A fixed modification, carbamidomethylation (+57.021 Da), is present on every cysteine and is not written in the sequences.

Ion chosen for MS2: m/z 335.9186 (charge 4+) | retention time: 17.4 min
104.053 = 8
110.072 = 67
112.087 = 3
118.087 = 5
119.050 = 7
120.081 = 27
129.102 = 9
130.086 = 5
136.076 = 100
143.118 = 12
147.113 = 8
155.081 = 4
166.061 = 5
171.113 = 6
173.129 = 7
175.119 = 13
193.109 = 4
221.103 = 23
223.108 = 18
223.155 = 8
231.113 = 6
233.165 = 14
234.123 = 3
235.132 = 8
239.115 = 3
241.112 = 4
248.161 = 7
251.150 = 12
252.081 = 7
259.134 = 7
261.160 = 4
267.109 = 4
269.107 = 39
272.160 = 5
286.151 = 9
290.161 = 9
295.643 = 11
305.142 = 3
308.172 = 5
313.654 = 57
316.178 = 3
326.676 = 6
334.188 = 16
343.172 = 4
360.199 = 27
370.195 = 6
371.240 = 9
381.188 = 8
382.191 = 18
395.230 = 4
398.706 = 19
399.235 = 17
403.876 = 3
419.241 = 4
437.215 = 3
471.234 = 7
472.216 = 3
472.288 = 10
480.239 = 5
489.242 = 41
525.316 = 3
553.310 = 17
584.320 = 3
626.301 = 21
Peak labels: 104.053: imm(M), 110.072: imm(H), 112.087: imm(R-NH3), 136.076: imm(Y), 143.118: GL-CO internal, 171.113: GL internal, 175.119: y1, 223.155: HL-CO internal, 239.115: HE-CO internal, 241.112: a2, 251.150: HL internal, 267.109: HE internal, 269.107: b2, 286.151: y2-NH3, 305.142: y5-NH3^2+, 308.172: GLH internal, 313.654: y5^2+, 343.172: y3-NH3, 360.199: y3, 370.195: y6^2+, 382.191: b3, 398.706: y7^2+, 403.876: y10^3+, 437.215: GLHE internal, 471.234: y4-H2O, 472.216: y4-NH3, 480.239: y8^2+, 489.242: y4, 626.301: y5
Putative peptide: MHLYGLHEGQR (99%)
Calculated mass: 1339.6455 Da; Error: -0.2 ppm; Cleavages seen: 9 of 10; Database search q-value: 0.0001; Protein: Tenascin-X (TNXB, P22105); Protein's organism: Homo sapiens; Observed mass: 1339.645 Da

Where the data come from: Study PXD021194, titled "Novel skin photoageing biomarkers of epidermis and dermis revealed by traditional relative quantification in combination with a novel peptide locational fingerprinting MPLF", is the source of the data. Sampled organism(s): Homo sapiens. The digesting enzyme was trypsin. Run on Q Exactive.